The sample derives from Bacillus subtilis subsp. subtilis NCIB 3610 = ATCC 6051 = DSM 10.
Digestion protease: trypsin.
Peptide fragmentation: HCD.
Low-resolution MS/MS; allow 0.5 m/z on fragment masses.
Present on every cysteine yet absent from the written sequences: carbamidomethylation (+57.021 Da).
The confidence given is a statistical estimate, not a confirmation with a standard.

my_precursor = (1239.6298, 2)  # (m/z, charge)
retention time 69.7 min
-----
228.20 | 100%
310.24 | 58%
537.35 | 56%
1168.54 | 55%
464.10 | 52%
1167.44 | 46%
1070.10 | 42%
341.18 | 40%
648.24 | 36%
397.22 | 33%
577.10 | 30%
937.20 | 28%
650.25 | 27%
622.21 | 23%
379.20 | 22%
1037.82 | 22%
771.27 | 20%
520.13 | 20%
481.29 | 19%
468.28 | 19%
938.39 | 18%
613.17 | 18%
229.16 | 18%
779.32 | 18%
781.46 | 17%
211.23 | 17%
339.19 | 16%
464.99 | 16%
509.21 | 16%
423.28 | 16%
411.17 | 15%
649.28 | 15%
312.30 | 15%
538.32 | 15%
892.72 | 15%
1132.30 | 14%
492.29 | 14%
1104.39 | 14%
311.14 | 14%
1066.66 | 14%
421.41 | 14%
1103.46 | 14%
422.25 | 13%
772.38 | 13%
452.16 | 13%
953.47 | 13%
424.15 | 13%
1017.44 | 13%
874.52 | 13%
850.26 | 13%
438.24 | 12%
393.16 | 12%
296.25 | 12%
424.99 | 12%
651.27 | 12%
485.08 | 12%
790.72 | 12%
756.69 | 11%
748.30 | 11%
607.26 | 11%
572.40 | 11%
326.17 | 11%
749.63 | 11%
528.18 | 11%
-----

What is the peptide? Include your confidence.
LNIPVISAGMDTVTESAMAIAM[Oxidation]AR - 99%

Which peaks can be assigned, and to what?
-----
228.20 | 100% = b2
310.24 | 58% = ?
537.35 | 56% = b5
1168.54 | 55% = ?
464.10 | 52% = y4
1167.44 | 46% = y11
1070.10 | 42% = ?
341.18 | 40% = b3
648.24 | 36% = y6
397.22 | 33% = ?
577.10 | 30% = y5
937.20 | 28% = y9
650.25 | 27% = b6
622.21 | 23% = ?
379.20 | 22% = ?
1037.82 | 22% = ?
771.27 | 20% = ?
520.13 | 20% = b5-NH3
481.29 | 19% = ?
468.28 | 19% = ?
938.39 | 18% = y9 M+1
613.17 | 18% = ?
229.16 | 18% = ?
779.32 | 18% = y7
781.46 | 17% = ?
211.23 | 17% = ?
339.19 | 16% = ?
464.99 | 16% = y4 M+1
509.21 | 16% = a5
423.28 | 16% = ?
411.17 | 15% = ?
649.28 | 15% = y6 M+1
312.30 | 15% = ?
538.32 | 15% = b5 M+1
892.72 | 15% = ?
1132.30 | 14% = ?
492.29 | 14% = ?
1104.39 | 14% = ?
311.14 | 14% = ?
1066.66 | 14% = ?
421.41 | 14% = ?
1103.46 | 14% = ?
422.25 | 13% = ?
772.38 | 13% = ?
452.16 | 13% = ?
953.47 | 13% = ?
424.15 | 13% = ?
1017.44 | 13% = ?
874.52 | 13% = ?
850.26 | 13% = y8
438.24 | 12% = b4
393.16 | 12% = y3
296.25 | 12% = ?
424.99 | 12% = ?
651.27 | 12% = b6 M+1
485.08 | 12% = ?
790.72 | 12% = ?
756.69 | 11% = ?
748.30 | 11% = ?
607.26 | 11% = ?
572.40 | 11% = ?
326.17 | 11% = ?
749.63 | 11% = ?
528.18 | 11% = ?
-----

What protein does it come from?
Inosine-5'-monophosphate dehydrogenase (guaB, P21879), residues 42 to 65.

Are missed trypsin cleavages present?
Zero.